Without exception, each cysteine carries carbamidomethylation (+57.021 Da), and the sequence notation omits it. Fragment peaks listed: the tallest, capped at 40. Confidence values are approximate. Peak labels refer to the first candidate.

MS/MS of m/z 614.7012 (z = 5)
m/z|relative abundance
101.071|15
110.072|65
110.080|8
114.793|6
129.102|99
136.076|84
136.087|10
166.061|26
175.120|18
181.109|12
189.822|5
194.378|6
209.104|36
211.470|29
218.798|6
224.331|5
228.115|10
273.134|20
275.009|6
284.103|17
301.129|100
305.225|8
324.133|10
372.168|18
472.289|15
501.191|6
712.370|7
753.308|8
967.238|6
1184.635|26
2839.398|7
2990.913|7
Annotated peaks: y1+ (175.120), y4+ (472.289), y10+ (1184.635), b2+ (301.129), b3+ (372.168), b6+ (753.308), a2+ (273.134), HA-CO internal (181.109), HA internal (209.104), AHD internal (324.133), imm Q (101.071), imm H (110.072), imm Y (136.076)
Candidate sequences: {"YHAHDEANQYKEGDKVEIQEGRPLSR": "60%", "other": "40%"}

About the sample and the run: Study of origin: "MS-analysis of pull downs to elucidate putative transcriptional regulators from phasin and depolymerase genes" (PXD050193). Sample: Cupriavidus necator H16. Experimental condition: strain: Re2058/pCB113 (derived from H16); material: promoter pull-down eluate from crude protein extract; medium: mineral salts medium with canola oil and urea; treatment: promoter DNA pull-down. Protease for the digest: trypsin. The data come from Q Exactive HF. The peak lists were processed by MaxQuant, which moves fragments of known charge to their 1+ m/z.